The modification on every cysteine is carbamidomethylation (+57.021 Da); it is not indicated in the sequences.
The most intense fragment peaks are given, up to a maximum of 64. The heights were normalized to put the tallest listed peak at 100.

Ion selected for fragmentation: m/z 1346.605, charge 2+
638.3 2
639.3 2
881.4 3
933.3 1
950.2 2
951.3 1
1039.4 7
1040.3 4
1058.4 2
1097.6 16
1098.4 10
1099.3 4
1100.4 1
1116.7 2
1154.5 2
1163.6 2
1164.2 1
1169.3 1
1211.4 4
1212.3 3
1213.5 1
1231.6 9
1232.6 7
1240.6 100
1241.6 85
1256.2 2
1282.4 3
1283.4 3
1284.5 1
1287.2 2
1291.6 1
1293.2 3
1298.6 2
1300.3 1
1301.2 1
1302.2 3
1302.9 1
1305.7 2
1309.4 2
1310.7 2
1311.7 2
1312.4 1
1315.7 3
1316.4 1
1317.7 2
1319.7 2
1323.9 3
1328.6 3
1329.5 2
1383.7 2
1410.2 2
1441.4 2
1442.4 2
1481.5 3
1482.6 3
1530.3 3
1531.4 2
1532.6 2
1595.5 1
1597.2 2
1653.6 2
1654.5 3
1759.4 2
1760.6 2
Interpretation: VIPGFMCQGGDFTAGN[Deamidated]GTGGESIYGAK
Probability correct: 0.90
Lower-ranked matches: none found
Modified residues: deamidation on N16
Bond coverage: 8 of 26
Order not fixed by the main ion series: V1-I2, P3-G4, F5-F12, G15-N16, G17-T18, G19-E21, S22-K27
Peak assignments:
638.3 2 y6
639.3 2 n/a
881.4 3 y9
933.3 1 n/a
950.2 2 n/a
951.3 1 n/a
1039.4 7 y11
1040.3 4 y11 isotope
1058.4 2 n/a
1097.6 16 n/a
1098.4 10 n/a
1099.3 4 n/a
1100.4 1 n/a
1116.7 2 n/a
1154.5 2 n/a
1163.6 2 y23 2+
1164.2 1 n/a
1169.3 1 n/a
1211.4 4 y13
1212.3 3 y13 isotope
1213.5 1 n/a
1231.6 9 y25-H2O 2+
1232.6 7 n/a
1240.6 100 y25 2+
1241.6 85 n/a
1256.2 2 n/a
1282.4 3 y14
1283.4 3 y14 isotope
1284.5 1 n/a
1287.2 2 n/a
1291.6 1 n/a
1293.2 3 n/a
1298.6 2 n/a
1300.3 1 n/a
1301.2 1 n/a
1302.2 3 n/a
1302.9 1 n/a
1305.7 2 n/a
1309.4 2 b12
1310.7 2 n/a
1311.7 2 n/a
1312.4 1 n/a
1315.7 3 n/a
1316.4 1 n/a
1317.7 2 n/a
1319.7 2 n/a
1323.9 3 n/a
1328.6 3 n/a
1329.5 2 n/a
1383.7 2 n/a
1410.2 2 n/a
1441.4 2 n/a
1442.4 2 n/a
1481.5 3 b14
1482.6 3 b14 isotope
1530.3 3 n/a
1531.4 2 n/a
1532.6 2 n/a
1595.5 1 n/a
1597.2 2 n/a
1653.6 2 b16
1654.5 3 n/a
1759.4 2 n/a
1760.6 2 n/a

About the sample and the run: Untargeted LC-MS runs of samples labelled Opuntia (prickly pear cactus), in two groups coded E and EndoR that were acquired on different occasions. Proteins were proteolysed with trypsin. Which fragmentation method? CID. Fragment m/z values are accurate only to about 0.5.